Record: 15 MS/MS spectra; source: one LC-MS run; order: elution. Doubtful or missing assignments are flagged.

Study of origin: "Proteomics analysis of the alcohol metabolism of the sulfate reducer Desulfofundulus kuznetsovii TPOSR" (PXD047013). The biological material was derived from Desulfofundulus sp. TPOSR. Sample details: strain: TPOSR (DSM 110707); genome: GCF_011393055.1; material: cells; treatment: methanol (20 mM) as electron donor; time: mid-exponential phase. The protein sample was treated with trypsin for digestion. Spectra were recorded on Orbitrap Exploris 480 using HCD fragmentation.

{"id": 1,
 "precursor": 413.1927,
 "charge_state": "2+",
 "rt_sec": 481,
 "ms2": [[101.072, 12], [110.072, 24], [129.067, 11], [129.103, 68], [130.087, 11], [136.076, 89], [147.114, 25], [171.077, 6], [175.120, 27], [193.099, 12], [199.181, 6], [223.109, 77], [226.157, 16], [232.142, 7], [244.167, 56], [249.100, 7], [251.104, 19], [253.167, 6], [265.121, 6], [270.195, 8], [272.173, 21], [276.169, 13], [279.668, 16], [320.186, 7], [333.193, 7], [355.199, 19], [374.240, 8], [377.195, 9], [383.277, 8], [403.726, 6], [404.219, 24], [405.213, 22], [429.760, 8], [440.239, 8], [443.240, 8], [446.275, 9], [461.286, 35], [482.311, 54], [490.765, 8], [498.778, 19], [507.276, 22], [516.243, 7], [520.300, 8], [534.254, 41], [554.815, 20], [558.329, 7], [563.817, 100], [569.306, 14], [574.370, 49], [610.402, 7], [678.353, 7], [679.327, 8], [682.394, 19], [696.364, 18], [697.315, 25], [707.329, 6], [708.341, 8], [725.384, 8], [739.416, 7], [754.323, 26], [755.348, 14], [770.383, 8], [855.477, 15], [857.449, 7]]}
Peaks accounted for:
imm Y 136.08
y4 534.25
y1 175.12
y5 697.32
y3 405.21
y2 276.17
a2 101.07
b2 129.07
y4-H2O 516.24
Top candidate: AGYEETR
Posterior probability: 95%
Mods: none; Formula: C34H52N10O14; Monoisotopic mass: 824.3664 Da; Error: +5.3 ppm; Share of listed intensity explained: 20%

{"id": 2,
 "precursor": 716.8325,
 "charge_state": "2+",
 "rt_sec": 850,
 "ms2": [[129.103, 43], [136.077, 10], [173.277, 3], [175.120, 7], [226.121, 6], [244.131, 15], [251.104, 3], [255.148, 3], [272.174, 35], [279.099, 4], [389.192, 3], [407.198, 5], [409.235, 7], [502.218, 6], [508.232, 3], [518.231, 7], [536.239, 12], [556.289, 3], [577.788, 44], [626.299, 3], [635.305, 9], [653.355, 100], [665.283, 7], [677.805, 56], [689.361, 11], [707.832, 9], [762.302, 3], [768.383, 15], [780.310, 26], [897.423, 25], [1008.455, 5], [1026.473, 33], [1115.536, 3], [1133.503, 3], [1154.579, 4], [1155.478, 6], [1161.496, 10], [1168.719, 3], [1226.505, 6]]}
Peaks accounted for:
y5 653.36
y9²⁺ 577.79
y2 272.17
y8 1026.47
b6 780.31
y7 897.42
internal DK 244.13
y6 768.38
b4 536.24
imm Y 136.08
b9 1161.50
y10²⁺ 635.31
precursor-H2O²⁺ 707.83
b5 665.28
y1 175.12
b4-H2O 518.23
y3 409.24
internal DKEE 502.22
b3 407.20
y8-H2O 1008.46
b2 279.10
y9 1154.58
a2 251.10
b6-H2O 762.30
y2-NH3 255.15
a9 1133.50
y10-H2O²⁺ 626.30
Top candidate: YDKEEDPFHPR
Posterior probability: 99%
Mods: none; Formula: C64H89N17O21; Monoisotopic mass: 1431.6419 Da; Error: +6.0 ppm; Share of listed intensity explained: 74%

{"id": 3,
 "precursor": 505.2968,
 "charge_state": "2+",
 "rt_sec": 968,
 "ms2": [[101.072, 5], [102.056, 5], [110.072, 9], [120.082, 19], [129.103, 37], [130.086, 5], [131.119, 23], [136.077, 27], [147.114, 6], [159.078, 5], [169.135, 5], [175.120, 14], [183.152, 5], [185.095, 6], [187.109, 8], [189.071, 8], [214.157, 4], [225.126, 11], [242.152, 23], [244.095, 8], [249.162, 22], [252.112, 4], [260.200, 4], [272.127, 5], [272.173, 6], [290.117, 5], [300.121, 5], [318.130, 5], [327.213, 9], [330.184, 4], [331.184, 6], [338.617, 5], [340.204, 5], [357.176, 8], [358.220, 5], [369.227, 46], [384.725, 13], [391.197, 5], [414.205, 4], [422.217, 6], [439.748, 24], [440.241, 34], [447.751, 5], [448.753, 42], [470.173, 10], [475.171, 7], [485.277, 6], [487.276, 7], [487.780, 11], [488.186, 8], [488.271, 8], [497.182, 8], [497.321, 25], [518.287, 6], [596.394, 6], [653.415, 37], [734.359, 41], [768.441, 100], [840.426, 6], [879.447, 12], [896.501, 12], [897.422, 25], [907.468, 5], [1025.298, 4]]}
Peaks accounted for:
y7 768.44
y3 369.23
y8²⁺ 448.75
y6 653.42
y8-NH3²⁺ 440.24
y4 497.32
y8-H2O²⁺ 439.75
b2 242.15
y4²⁺ 249.16
y1 175.12
y7²⁺ 384.73
y8 896.50
b2-NH3 225.13
y6²⁺ 327.21
b3 357.18
internal QD 244.10
y2 272.17
y5 596.39
internal DGV 272.13
imm Q 101.07
b4 414.21
a2 214.16
Top candidate: IQDGVKPPR
Posterior probability: 99%
Mods: none; Formula: C44H76N14O13; Monoisotopic mass: 1008.5716 Da; Error: +7.3 ppm; Share of listed intensity explained: 54%

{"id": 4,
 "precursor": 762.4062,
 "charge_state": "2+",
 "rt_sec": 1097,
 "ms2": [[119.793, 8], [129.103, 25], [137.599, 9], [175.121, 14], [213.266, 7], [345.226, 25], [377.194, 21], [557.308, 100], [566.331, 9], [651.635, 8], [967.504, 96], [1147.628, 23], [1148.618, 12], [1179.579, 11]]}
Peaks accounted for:
y5 557.31
b9 967.50
y3 345.23
y11 1147.63
b3 377.19
y1 175.12
b11 1179.58
Top candidate: YGRPPAPIDPDVAR
Posterior probability: 90%
Mods: none; Formula: C68H106N20O20; Monoisotopic mass: 1522.7892 Da; Error: +5.7 ppm; Share of listed intensity explained: 79%

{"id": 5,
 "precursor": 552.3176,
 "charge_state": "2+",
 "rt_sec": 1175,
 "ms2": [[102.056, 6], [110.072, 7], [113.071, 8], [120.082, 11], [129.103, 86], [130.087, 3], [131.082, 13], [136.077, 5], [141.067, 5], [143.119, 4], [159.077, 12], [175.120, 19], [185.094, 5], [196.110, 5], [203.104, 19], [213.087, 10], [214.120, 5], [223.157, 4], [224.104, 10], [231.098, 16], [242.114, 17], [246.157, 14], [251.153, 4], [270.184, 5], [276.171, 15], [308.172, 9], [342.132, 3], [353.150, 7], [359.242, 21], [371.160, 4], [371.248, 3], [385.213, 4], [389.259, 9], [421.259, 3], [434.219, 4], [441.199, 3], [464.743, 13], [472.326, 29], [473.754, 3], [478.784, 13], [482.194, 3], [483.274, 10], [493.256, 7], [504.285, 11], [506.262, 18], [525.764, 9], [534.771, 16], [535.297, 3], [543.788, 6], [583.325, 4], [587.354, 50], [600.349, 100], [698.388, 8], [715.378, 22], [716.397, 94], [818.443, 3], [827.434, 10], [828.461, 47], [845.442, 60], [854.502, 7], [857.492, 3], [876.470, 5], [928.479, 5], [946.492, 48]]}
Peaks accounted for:
y5 600.35
y7 828.46
y6 715.38
y1 175.12
b2 276.17
y8²⁺ 478.78
b4 504.29
imm F 120.08
b3 389.26
b5-H2O 583.33
b3-H2O 371.25
Top candidate: FKLDPSIQR
Posterior probability: 99%
Mods: none; Formula: C50H82N14O14; Monoisotopic mass: 1102.6135 Da; Error: +6.5 ppm; Share of listed intensity explained: 26%

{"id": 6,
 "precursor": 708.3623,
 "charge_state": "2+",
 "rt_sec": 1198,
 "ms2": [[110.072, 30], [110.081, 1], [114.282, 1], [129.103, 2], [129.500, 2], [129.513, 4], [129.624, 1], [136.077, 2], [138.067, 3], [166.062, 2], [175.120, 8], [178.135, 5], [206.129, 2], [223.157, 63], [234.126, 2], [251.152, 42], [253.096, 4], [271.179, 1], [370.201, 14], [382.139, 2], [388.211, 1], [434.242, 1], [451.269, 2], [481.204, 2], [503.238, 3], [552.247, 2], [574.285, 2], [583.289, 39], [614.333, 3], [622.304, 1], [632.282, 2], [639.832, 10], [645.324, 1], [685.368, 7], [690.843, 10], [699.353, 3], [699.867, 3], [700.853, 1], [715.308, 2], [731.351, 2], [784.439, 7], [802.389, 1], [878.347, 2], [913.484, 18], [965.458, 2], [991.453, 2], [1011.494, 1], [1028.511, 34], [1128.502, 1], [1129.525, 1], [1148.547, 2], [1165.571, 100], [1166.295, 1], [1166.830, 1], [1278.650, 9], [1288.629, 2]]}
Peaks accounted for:
y9 1165.57
a2 223.16
b2 251.15
y9²⁺ 583.29
y8 1028.51
imm H 110.07
y7 913.48
b3-H2O 370.20
y10²⁺ 639.83
y10 1278.65
y1 175.12
y5 685.37
y6 784.44
internal HD 253.10
precursor-H2O²⁺ 699.35
y4 614.33
b4 503.24
b5 632.28
y9-H2O²⁺ 574.29
y9-NH3 1148.55
imm Y 136.08
b8 965.46
internal HDE 382.14
y3 451.27
b6 731.35
internal HDEV 481.20
b3 388.21
b7 802.39
y2-NH3 271.18
y3-NH3 434.24
Top candidate: HIHDEVAYYIR
Posterior probability: 75%
Could also be: HLHDEVAYYIR (20%)
Mass alone cannot separate the I and L versions.

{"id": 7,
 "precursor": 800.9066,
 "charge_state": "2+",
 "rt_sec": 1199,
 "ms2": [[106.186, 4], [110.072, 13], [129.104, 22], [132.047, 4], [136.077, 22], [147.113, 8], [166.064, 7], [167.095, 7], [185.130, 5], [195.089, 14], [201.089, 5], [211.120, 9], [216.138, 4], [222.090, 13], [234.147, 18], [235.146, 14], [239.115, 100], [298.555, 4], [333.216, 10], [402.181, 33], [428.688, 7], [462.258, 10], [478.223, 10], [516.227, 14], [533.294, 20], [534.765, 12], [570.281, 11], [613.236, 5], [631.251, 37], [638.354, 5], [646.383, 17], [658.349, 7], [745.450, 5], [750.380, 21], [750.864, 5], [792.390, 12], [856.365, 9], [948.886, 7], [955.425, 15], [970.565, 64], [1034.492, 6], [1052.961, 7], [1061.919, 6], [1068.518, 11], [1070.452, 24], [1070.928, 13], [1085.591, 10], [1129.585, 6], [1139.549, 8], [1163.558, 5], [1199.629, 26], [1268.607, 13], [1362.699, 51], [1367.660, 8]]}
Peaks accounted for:
b2 239.12
y9 970.57
y12 1362.70
b5 631.25
b3 402.18
y11 1199.63
y1-H2O 129.10
imm Y 136.08
y13²⁺ 750.38
y5 533.29
y2 234.15
y6 646.38
b8 955.43
b4 516.23
b11 1268.61
imm H 110.07
precursor-NH3²⁺ 792.39
b9²⁺ 534.77
b9 1068.52
b10²⁺ 570.28
y3 333.22
y10 1085.59
b8²⁺ 478.22
y4 462.26
b7 856.37
a2 211.12
b12 1367.66
b10 1139.55
y1 147.11
b7²⁺ 428.69
internal PQVLAE 638.35
b5-H2O 613.24
y7 745.45
internal LA 185.13
internal AE 201.09
y2-H2O 216.14
Top candidate: THYNDPQVLAEVSK
Posterior probability: 99%
Mods: none; Formula: C70H109N19O24; Monoisotopic mass: 1599.7893 Da; Error: +5.8 ppm; Share of listed intensity explained: 81%

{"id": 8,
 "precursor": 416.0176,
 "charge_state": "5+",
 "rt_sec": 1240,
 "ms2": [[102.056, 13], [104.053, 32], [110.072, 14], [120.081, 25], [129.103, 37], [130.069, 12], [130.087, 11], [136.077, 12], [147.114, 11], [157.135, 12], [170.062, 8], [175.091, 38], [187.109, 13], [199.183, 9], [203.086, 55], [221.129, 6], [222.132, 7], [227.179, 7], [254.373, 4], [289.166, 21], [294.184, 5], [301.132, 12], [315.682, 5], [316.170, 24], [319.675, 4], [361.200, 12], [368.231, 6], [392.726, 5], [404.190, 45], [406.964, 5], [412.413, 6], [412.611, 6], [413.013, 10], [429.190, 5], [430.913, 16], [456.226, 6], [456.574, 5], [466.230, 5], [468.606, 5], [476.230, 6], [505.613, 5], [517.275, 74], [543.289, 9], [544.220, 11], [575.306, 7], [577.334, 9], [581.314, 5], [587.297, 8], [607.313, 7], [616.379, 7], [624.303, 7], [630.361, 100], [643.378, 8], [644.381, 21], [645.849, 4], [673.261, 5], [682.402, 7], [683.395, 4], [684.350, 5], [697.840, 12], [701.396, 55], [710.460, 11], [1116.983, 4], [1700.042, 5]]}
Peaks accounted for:
y1-H2O 129.10
imm F 120.08
y10³⁺ 430.91
imm H 110.07
imm E 102.06
imm Y 136.08
b2 301.13
b11²⁺ 697.84
y1 147.11
b4 544.22
y1-NH3 130.09
y9²⁺ 577.33
y5 682.40
b10²⁺ 624.30
precursor-H2O⁵⁺ 412.41
precursor-NH3⁵⁺ 412.61
y11³⁺ 468.61
y2 294.18
b3 429.19
b5 673.26
Top candidate: HYQDELHRPAFPYKFK
Posterior probability: 99%
Mods: none; Formula: C99H138N26O24; Monoisotopic mass: 2075.0377 Da; Error: +6.7 ppm; Share of listed intensity explained: 25%

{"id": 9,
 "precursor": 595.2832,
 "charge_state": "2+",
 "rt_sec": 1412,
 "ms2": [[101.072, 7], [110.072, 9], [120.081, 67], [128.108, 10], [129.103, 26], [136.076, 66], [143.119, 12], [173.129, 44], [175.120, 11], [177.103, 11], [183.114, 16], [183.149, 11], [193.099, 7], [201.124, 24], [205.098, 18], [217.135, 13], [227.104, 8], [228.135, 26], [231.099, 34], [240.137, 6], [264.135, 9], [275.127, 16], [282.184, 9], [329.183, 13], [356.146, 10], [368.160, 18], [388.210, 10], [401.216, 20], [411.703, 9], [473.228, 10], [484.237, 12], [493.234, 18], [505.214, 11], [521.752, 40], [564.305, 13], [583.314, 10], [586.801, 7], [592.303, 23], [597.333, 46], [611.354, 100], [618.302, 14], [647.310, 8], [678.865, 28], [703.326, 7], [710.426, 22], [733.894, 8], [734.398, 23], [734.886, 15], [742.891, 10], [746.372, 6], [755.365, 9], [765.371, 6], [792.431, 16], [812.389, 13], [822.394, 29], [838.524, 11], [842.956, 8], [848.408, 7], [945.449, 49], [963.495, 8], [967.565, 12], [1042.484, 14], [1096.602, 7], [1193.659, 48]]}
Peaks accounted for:
imm F 120.08
imm Y 136.08
y2 231.10
b7 822.39
y8²⁺ 493.23
b3 368.16
b2 205.10
y5 618.30
y9 1042.48
y4 505.21
a2 177.10
internal IHH 388.21
imm H 110.07
b7²⁺ 411.70
y6 765.37
Top candidate: FGYGFIHHPD
Posterior probability: 90%
Mods: none; Formula: C58H72N14O14; Monoisotopic mass: 1188.5352 Da; Error: +13.9 ppm; Share of listed intensity explained: 27%

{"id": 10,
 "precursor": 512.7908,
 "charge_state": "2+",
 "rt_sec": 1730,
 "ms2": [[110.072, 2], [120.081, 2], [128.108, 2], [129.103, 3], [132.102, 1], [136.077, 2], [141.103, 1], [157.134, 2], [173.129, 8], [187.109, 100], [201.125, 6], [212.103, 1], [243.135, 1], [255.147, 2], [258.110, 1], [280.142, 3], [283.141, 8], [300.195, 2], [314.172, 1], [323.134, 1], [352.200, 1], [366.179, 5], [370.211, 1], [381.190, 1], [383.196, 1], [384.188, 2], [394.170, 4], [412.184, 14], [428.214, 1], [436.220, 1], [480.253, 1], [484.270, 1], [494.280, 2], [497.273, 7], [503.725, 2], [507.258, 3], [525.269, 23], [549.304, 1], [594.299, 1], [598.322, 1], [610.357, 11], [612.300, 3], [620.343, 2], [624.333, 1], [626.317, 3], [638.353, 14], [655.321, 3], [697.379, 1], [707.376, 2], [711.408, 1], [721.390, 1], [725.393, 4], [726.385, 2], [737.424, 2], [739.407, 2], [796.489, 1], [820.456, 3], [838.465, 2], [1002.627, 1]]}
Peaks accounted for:
y2 187.11
y6-H2O 525.27
y7-H2O 638.35
b7 610.36
a2 173.13
b2 201.13
b8 725.39
b9-H2O 820.46
b8-H2O 707.38
b9 838.47
y3 300.20
internal GDLP 383.20
Top candidate: VTAPLAGDLPA
Posterior probability: 45%

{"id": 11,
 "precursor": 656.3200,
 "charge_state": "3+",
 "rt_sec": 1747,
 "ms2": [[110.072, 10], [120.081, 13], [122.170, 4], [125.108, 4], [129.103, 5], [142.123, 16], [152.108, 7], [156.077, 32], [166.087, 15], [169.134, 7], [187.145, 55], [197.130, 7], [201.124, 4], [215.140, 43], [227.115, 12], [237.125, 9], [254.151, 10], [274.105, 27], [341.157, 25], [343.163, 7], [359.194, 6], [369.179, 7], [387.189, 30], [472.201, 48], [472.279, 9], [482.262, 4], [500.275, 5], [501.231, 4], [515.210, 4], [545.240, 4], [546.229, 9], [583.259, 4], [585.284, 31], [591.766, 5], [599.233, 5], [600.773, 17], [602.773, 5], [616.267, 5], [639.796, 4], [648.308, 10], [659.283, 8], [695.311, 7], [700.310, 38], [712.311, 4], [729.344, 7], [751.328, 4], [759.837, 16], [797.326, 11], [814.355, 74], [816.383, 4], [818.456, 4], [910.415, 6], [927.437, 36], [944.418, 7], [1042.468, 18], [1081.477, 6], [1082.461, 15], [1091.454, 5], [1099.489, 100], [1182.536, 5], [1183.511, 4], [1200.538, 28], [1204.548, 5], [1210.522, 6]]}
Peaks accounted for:
b14²⁺ 759.84
y1 166.09
imm F 120.08
imm H 110.07
b10²⁺ 546.23
y2 237.13
b13²⁺ 695.31
b11²⁺ 602.77
b11 1204.55
b10 1091.45
b14-NH3²⁺ 751.33
b15²⁺ 816.38
Top candidate: HHGQSEESQALGQEIVAF
Posterior probability: 40%
Could also be: HHGQSEESQAIGQEIVAF (40%)
Mass alone cannot separate the I and L versions.

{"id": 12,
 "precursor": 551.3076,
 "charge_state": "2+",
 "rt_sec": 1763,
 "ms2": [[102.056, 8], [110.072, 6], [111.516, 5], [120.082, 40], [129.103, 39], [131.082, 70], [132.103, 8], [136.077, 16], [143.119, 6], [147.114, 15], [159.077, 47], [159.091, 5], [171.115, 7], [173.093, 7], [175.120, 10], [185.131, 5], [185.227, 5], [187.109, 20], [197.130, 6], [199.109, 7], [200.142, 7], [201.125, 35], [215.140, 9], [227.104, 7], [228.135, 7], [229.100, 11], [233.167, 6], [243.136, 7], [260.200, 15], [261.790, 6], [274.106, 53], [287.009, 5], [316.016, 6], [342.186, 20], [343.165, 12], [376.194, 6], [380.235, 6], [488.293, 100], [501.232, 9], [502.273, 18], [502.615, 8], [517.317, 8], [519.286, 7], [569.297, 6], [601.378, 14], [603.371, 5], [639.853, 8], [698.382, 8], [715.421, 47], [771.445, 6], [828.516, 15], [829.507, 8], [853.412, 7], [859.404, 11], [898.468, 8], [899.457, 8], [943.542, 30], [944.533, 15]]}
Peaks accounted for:
y4 488.29
a2 131.08
b3 274.11
y6 715.42
b2 159.08
y1-H2O 129.10
y8 943.54
internal IPM 342.19
y2 260.20
y1 147.11
y7 828.52
y5 601.38
internal DIN 343.17
internal PM 229.10
b5 501.23
internal IN 228.14
internal IN-CO 200.14
Top candidate: SADINIPMIK
Posterior probability: 99%
Mods: none; Formula: C48H84N12O15S; Monoisotopic mass: 1100.5900 Da; Error: +9.7 ppm; Share of listed intensity explained: 57%

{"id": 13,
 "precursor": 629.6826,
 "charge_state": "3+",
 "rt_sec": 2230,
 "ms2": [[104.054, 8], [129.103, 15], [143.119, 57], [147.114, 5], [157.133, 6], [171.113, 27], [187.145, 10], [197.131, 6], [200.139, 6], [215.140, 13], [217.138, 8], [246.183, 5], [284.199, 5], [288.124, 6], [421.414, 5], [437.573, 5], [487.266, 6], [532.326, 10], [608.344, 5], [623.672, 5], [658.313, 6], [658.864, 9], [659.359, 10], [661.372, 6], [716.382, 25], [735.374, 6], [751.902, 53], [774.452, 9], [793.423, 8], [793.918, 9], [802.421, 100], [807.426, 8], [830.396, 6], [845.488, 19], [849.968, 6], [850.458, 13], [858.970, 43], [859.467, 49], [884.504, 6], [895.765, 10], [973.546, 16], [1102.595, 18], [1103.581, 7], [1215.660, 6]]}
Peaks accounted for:
y15²⁺ 802.42
a2 143.12
y14²⁺ 751.90
y16²⁺ isotope 859.47
y16²⁺ 858.97
b2 171.11
y13²⁺ 716.38
y8 845.49
y10 1102.60
y9 973.55
y1-H2O 129.10
y16-NH3²⁺ 850.46
internal IT 215.14
internal IT-CO 187.15
y5 532.33
y7 774.45
y15-NH3²⁺ 793.92
y12²⁺ 658.86
y15-H2O²⁺ 793.42
internal TAD 288.12
y16-H2O²⁺ 849.97
y6 661.37
y11 1215.66
internal IT-H2O 197.13
b3 284.20
y11²⁺ 608.34
y1 147.11
precursor-H2O³⁺ 623.67
Top candidate: GIITADTLEQAIERAGTK
Posterior probability: 99%
Mods: none; Formula: C80H139N23O29; Monoisotopic mass: 1886.0109 Da; Error: +8.0 ppm; Share of listed intensity explained: 84%

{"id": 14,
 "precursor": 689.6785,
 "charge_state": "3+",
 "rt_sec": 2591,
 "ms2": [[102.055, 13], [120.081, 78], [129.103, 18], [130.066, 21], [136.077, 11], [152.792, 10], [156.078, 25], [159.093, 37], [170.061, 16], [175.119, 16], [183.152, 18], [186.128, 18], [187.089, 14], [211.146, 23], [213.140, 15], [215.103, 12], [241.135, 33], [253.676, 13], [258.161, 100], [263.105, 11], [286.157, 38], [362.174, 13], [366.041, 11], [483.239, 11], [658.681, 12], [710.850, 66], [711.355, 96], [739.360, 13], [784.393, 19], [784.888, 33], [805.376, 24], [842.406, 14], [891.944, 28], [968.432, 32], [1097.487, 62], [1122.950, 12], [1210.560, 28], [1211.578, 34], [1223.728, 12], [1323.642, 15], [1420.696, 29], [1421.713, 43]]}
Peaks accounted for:
a2 258.16
y11²⁺ isotope 711.36
imm F 120.08
y11²⁺ 710.85
y8 1097.49
b2 286.16
imm W 159.09
y12²⁺ isotope 784.89
y7 968.43
y11 1420.70
y9 1210.56
y6 805.38
internal PL 211.15
y12²⁺ 784.39
y1 175.12
y10 1323.64
imm E 102.06
internal VDF 362.17
internal VD 215.10
internal DF 263.11
imm Y 136.08
Top candidate: WVVDFPLLEYDEEEKR
Posterior probability: 99%
Mods: none; Formula: C96H139N21O30; Monoisotopic mass: 2065.9997 Da; Error: +6.8 ppm; Share of listed intensity explained: 66%

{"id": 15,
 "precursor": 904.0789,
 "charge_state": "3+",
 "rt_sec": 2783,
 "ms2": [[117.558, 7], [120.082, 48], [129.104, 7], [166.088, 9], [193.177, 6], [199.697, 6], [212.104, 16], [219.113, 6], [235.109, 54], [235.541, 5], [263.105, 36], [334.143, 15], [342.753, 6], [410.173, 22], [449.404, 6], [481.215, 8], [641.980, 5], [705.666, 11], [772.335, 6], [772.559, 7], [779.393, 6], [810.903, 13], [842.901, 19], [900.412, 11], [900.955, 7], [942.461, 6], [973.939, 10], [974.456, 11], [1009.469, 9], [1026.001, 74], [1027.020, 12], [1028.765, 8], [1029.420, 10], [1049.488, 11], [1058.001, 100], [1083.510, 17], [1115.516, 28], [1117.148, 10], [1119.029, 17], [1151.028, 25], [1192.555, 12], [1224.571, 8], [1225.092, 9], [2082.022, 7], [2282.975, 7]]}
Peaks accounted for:
y18²⁺ 1058.00
y18-CH4SO²⁺ 1026.00
a2 235.11
imm F 120.08
b2 263.11
y19²⁺ 1115.52
y20²⁺ 1151.03
b3 410.17
y14²⁺ 842.90
y20-CH4SO²⁺ 1119.03
y19-CH4SO²⁺ 1083.51
internal FAD 334.14
y14-CH4SO²⁺ 810.90
y15²⁺ 900.41
y18-NH3²⁺ 1049.49
y16²⁺ 973.94
y17²⁺ 1009.47
y21²⁺ 1224.57
b4 481.22
internal FA 219.11
Top candidate: DFFADPAFDQARQM(+15.99)ANEIASYMR
Posterior probability: 55%
Could also be: DFFADPAFDQARQMANEIASYM(+15.99)R (35%)
These differ only in where the modification sits.